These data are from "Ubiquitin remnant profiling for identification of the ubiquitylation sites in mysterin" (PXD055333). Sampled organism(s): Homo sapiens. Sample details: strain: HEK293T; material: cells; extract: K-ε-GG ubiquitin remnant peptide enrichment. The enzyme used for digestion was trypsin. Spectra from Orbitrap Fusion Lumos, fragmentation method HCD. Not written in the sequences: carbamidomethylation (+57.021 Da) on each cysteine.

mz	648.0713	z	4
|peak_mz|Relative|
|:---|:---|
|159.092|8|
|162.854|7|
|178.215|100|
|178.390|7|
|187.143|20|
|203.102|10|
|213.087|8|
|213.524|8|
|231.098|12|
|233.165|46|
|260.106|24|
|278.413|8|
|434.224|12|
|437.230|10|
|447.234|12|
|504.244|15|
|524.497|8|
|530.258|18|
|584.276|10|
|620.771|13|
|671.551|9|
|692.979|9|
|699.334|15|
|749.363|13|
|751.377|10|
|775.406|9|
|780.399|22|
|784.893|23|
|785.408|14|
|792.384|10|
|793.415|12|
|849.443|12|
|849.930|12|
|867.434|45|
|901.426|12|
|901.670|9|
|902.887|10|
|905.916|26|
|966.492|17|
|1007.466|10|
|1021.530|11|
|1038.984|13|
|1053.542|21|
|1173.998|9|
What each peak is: 447.23 (y3+) | 780.40 (y6+) | 867.43 (y7+) | 434.22 (y7++) | 966.49 (y8+) | 1053.54 (y9+) | 749.36 (y13++) | 784.89 (y14++) | 260.11 (b2+) | 1021.53 (b8+)
Likeliest peptide: MQSALK[+114.0429]TFAVDETSVSGYIYHK
How sure: very likely
Elemental formula: C115H177N29O37S | Calculated monoisotopic mass: 2588.2581 Da | Precursor mass error: -0.8 ppm | Matched intensity: 28% | Backbone bonds with an ion: 8 of 21 | Protein: Regulator of nonsense transcripts 1 (UPF1, Q92900) | Protein's organism: Homo sapiens | Order taken from the database: M1-Q2, S3-F8, V10-T13, G17-I19, Y20-K22